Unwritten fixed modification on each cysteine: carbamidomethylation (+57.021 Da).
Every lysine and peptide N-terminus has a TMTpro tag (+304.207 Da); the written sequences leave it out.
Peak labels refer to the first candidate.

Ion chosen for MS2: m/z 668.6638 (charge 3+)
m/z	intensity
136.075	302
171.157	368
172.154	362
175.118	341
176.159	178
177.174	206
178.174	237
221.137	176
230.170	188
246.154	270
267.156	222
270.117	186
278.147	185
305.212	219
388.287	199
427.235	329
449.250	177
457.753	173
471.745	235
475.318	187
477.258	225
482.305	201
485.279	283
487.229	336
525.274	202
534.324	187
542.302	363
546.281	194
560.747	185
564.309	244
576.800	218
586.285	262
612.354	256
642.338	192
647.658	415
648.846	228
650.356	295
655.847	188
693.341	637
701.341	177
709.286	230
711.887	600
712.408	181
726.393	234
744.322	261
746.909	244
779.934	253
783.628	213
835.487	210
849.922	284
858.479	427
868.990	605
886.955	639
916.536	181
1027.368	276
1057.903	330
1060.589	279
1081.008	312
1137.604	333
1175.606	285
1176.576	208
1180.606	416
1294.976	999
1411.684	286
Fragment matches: y1 +R 175.118; y5 485.279; y6 +G 542.302; y8 +GL 712.408; b2 +GD 477.258; b4 +SE 693.341; y6-NH3 525.274; b3-H2O 546.281; tag ion 305.212
Top hit: GDSEPTPGCSGLGPGGVR
How sure: good
Error: -0.4 ppm
Explained intensity: 14%
Protein's organism: Homo sapiens
Neutral mass: 2002.970 Da
Order not shown by the fragments: G1-D2, S3-E4, P5-S10, G11-L12, P14-V17

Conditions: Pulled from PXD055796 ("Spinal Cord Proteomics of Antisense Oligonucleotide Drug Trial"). The material is from Homo sapiens. Sample conditions: run type: fraction series; material: spinal cord tissue; extract: high-pH reversed-phase peptide fraction; fraction: 43. Cleavage enzyme: trypsin. Fragmentation by HCD; spectra measured on Orbitrap Astral.